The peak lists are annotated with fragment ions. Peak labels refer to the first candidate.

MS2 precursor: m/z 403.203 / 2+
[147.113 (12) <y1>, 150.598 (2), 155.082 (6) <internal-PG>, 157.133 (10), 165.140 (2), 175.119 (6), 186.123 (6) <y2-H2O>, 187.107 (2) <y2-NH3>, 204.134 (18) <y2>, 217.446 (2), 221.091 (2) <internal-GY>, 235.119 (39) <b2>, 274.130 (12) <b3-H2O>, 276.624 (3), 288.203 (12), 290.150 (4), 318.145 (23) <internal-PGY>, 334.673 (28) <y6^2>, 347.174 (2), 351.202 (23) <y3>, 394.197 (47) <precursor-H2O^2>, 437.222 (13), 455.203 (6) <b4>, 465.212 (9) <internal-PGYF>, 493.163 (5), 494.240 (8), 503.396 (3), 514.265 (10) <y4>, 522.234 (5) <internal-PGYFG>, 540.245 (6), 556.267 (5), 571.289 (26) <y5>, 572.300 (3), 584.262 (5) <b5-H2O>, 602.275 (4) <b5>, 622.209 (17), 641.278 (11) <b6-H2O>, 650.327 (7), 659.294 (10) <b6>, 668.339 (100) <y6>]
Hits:
#1 HPGYFGK [99%]
PTMs: none
Theoretical neutral mass: 804.3919 Da
Matched intensity: 79%
Cleavages seen: 6 of 6
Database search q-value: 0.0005
Taxon: Homo sapiens
Observed mass: 804.391 Da

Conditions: The sample derives from Homo sapiens. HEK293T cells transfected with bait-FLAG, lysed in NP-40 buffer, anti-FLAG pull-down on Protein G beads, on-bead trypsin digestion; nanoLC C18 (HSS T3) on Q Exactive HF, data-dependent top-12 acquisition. The sample: strain: HEK293T; material: cells (anti-FLAG pull-down from lysate); treatment: bait PAIP1-FLAG canonical (full-length). The digesting enzyme was trypsin. Instrument used: Q Exactive HF. Fragmentation used: HCD.